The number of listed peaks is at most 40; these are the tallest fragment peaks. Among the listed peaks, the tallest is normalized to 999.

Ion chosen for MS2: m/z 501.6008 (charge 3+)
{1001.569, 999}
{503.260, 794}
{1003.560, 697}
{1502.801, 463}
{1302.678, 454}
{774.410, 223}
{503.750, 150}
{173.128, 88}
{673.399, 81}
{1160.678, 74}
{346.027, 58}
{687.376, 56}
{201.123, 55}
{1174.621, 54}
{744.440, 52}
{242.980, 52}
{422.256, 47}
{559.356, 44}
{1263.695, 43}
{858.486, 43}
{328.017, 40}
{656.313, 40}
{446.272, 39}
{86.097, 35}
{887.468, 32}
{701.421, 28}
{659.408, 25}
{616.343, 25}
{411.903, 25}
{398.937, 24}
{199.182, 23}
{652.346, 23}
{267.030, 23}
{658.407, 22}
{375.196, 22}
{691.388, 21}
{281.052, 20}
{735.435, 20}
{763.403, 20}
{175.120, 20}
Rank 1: TVQTRTEALQAER
Certainty: very strong
Other possibilities: none
Elemental formula: C61H107N21O23
Neutral mass: 1501.781 Da
Peak assignments:
86.097 → immonium L/I
173.128 → a2
175.120 → y1
201.123 → b2
375.196 → y3
503.260 → y4
616.343 → y5
687.376 → b6
887.468 → b8
1174.621 → y10
1302.678 → y11
1502.801 → prec
Likely also present: AANANIVTAR, charge 2, m/z 500.78; its peaks: y4 446.272, y5 559.356, y6 673.399, y7 744.440, y8 858.486

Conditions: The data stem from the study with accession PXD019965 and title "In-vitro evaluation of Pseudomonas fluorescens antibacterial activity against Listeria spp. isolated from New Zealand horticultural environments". Organism: Pseudomonas fluorescens. The sample: material: cells; medium: BHI broth; time: 24 h growth; extract: whole-cell lysate, tryptic digest. Proteolytic enzyme: trypsin. Acquisition instrument: TripleTOF 6600.